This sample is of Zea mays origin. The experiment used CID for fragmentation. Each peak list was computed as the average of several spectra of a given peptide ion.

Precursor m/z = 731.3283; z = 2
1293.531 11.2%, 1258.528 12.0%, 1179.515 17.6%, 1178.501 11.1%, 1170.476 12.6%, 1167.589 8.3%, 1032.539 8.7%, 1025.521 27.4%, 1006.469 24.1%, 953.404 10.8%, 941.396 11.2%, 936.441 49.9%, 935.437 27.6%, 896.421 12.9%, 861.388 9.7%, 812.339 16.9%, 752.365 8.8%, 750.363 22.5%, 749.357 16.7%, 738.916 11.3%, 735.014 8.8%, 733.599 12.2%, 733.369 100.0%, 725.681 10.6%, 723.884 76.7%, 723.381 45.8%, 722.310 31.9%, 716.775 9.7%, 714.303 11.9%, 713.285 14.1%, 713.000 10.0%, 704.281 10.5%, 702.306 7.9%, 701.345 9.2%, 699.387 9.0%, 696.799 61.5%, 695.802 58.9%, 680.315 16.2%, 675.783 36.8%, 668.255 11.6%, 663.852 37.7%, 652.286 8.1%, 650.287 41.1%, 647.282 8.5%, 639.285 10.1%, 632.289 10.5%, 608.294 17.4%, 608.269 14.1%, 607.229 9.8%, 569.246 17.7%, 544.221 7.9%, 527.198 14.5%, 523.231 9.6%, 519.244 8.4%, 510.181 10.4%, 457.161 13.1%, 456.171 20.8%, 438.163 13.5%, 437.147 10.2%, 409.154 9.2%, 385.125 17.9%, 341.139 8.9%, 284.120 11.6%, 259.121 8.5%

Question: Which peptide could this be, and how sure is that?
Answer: APN[+0.9840]GDAWVQ[+0.9840]TTDGK
Est. probability: 99%

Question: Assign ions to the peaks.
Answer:
ion	m/z
b3	284.120
b4	341.139
PN[+0.9840]GD internal	385.125
b5-18	438.163
b5	456.171
b6-17	510.181
b6	527.198
y6-18	632.289
y12^2+	647.282
y6	650.287
y13^2+	695.802
b7	713.285
precursor-18^2+	722.310
y7	749.357
b8	812.339
y8	935.437
b9	941.396
y9	1006.469
y11	1178.501
b12	1258.528
y12	1293.531

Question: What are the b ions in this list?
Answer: b3, b4, b5, b6, b7, b8, b9 and b12.

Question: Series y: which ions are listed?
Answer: y6, y7, y8, y9, y11, y12 and y13.

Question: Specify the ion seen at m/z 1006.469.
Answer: That peak, m/z 1006.469, is y9: the last 9 residues (AWVQTTDGK), charge 1+.